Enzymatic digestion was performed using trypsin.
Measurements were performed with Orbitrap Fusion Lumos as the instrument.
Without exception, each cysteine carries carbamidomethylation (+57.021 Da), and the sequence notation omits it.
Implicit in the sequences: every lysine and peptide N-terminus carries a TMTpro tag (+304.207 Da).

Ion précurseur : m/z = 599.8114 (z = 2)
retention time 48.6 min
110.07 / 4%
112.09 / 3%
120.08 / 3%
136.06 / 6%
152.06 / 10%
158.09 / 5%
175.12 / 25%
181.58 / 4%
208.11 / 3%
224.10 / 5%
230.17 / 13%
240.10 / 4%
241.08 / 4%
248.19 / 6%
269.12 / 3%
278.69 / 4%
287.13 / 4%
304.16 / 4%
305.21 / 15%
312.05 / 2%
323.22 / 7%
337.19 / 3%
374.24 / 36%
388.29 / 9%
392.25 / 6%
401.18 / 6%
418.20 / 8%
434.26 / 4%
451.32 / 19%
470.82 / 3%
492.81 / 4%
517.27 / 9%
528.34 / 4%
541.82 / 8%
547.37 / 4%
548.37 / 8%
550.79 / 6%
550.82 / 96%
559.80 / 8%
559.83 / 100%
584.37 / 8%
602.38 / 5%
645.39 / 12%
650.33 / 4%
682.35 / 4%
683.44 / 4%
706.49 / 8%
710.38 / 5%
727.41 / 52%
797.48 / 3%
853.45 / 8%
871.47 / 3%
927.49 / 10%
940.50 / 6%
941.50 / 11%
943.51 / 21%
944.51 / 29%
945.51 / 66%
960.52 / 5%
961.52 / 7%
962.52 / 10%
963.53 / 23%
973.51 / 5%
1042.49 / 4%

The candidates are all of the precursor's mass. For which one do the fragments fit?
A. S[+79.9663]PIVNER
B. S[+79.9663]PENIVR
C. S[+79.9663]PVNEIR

(A)
The b and y ion matches total 6 for A, 2 for B and 2 for C.

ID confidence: 99%
Fragment assignments: 112.09 imm(R-NH3) | 158.09 y1-NH3 | 175.12 y1 | 287.13 y2-NH3 | 304.16 y2 | 305.21 intact tag | 401.18 y3-NH3 | 418.20 y3 | 517.27 y4 | 550.82 precursor-H3PO4^2 | 584.37 b3-H3PO4 | 682.35 b3 | 683.44 b4-H3PO4 | 710.38 y6-NH3 | 727.41 y6 | 797.48 b5-H3PO4